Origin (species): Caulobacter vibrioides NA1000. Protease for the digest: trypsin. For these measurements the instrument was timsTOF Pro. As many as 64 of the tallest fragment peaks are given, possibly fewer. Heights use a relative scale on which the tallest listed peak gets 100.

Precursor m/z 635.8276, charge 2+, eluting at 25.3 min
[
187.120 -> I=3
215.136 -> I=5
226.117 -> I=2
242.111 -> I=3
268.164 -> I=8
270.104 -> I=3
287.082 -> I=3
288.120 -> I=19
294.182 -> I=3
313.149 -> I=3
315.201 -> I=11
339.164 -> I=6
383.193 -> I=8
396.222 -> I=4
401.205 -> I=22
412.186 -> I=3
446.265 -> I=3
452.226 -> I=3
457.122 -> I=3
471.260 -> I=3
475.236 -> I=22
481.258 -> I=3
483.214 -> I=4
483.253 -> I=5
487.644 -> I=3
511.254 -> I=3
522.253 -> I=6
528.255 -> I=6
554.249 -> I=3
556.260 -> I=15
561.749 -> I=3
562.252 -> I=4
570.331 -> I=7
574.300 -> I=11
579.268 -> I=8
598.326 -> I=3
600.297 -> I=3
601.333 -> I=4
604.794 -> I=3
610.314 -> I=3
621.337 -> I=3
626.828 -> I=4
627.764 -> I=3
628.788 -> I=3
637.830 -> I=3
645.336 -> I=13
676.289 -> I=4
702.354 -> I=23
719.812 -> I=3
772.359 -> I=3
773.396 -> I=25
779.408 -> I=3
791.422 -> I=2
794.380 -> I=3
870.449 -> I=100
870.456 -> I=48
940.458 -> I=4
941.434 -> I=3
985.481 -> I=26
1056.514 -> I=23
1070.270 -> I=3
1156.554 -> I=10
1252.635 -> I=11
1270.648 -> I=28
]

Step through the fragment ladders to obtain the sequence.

Precursor record: m/z 635.8276 | charge 2+ | neutral mass 1269.641 Da.

y ions, from the C-terminus, starting at water plus a proton (19.018):
y(n) 315.201: +296.183 = a stretch that the mass alone does not identify
y(n) 475.236: +160.035 = C(+57.02)
y(n) 574.300: +99.064 = V
y(n) 645.336: +71.036 = A
y(n) 702.354: +57.018 = G
y(n) 773.396: +71.042 = A
y(n) 870.449: +97.053 = P
y(n) 985.481: +115.032 = D
y(n) 1056.514: +71.033 = A
Gap from the last y ion to MH+: 214.13 = a gap (could be L/I + T, in either order)

b-ion series, N-terminus onward, starting at 1.007 (a proton):
b2 215.136: +214.129 = a gap (could be L/I + T, in either order)
b(n) 401.205: +186.069 = a gap (could be W, or A + D, or E + G, in either order)

These steps get as far as [214.129 Da]ADPAGAVC(+57.02)[296.183 Da], leaving the gaps open.

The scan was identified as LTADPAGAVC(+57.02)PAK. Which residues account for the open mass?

LT weighs 214.132, for the gap of 214.129.
PAK weighs 296.185, for the gap of 296.183.
The whole peptide comes to 1269.639 Da, against 1269.641 measured.

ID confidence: 99%
Interpreted peaks:
* 215.136 = b2
* 226.117 = PAG internal
* 268.164 = b3-H2O
* 288.120 = TAD internal
* 315.201 = y3
* 383.193 = b4-H2O
* 396.222 = PAGAV internal
* 401.205 = b4
* 475.236 = y4
* 574.300 = y5
* 626.828 = prec-H2O++
* 645.336 = y6
* 702.354 = y7
* 773.396 = y8
* 870.449 = y9
* 985.481 = y10
* 1056.514 = y11
* 1270.648 = prec